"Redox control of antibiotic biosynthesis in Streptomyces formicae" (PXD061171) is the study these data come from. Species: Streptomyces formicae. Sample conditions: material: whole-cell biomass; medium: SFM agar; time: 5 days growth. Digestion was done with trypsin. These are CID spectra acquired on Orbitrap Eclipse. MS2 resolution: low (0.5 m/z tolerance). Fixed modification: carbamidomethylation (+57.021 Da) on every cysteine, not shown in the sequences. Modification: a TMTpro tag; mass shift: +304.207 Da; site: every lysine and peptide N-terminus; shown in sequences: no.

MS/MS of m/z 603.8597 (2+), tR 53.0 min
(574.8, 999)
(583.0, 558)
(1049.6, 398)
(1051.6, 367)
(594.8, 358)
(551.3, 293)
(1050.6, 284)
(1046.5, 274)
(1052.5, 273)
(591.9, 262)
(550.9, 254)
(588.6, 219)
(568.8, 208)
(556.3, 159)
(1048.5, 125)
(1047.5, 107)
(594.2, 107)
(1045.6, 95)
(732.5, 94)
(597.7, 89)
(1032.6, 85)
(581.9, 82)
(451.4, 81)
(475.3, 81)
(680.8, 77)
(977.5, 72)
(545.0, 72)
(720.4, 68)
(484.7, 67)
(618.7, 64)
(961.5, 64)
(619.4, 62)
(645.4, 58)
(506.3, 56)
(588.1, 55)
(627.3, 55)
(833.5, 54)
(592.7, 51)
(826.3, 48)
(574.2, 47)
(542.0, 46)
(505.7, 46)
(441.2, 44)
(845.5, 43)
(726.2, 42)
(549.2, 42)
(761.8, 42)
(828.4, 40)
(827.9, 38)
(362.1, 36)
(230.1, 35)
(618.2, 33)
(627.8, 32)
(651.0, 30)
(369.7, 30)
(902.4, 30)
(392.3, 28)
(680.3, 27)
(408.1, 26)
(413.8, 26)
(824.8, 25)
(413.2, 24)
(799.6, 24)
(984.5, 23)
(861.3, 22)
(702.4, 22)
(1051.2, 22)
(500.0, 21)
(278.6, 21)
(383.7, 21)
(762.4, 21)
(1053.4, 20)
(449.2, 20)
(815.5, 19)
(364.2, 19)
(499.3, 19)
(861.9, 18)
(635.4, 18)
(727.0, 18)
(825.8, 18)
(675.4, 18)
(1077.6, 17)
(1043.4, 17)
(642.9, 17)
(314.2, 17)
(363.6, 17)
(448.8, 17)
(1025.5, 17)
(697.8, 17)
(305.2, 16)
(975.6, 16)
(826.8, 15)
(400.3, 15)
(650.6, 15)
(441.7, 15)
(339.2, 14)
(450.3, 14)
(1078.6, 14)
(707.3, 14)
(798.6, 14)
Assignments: {"y7": 732.5, "y8 +L": 845.5, "b2 +GL": 475.3, "b4 +GS": 619.4, "b5 +T": 720.4, "b6 +L": 833.5, "b7 +Q": 961.5, "b8 +A": 1032.6, "b5-H2O": 702.4, "precursor-H2O 2+": 594.8}
Peptide: GLGSTLQAR
Chance of being right: 90%
Precursor error: -0.4 ppm
Share of listed intensity explained: 11%
Bond coverage: 7 of 8
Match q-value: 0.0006
Order not fixed by the main ion series: G3-S4